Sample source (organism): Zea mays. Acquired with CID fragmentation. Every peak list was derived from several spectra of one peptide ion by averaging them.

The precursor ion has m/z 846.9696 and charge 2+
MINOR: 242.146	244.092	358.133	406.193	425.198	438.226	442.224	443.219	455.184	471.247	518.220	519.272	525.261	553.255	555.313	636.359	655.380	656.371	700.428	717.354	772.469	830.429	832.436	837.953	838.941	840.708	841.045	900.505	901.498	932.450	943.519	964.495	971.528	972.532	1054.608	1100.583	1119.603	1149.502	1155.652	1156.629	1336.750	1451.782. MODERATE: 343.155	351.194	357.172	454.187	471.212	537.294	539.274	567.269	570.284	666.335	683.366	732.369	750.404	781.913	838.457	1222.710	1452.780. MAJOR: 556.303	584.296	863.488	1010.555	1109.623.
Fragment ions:
* 1109.623 = y10
* 1010.555 = y9
* 584.296 = b5
* 863.488 = y8
* 556.303 = a5
* 750.404 = y7
* 567.269 = b5-NH3
* 357.172 = b3
* 471.212 = b4
* 537.294 = y5
* 683.366 = b6
* 343.155 = internal DNI
* 666.335 = b6-NH3
* 351.194 = y3
* 1222.710 = y11
* 838.457 = precursor-NH3++
* 454.187 = b4-NH3
* 1452.780 = y13 M+1
* 781.913 = y14-NH3++
* 943.519 = b8
* 1156.629 = b10
* 242.146 = b2
* 1451.782 = y13
* 358.133 = internal QDN
* 1336.750 = y12
* 830.429 = b7
* 244.092 = internal QD
* 443.219 = a4
* 442.224 = internal DNIV
* 636.359 = y6
* 438.226 = y4
* 555.313 = y10++
* 837.953 = precursor-H2O++
* 455.184 = b4-NH3 M+1
What it could be:
#1 LQDNIVFLNVVSGFK | 0.99
Modifications: none
Formula: C79H125N19O22
Bonds covered: 11 of 14
Order not shown by the fragments: L1-Q2, G13-K15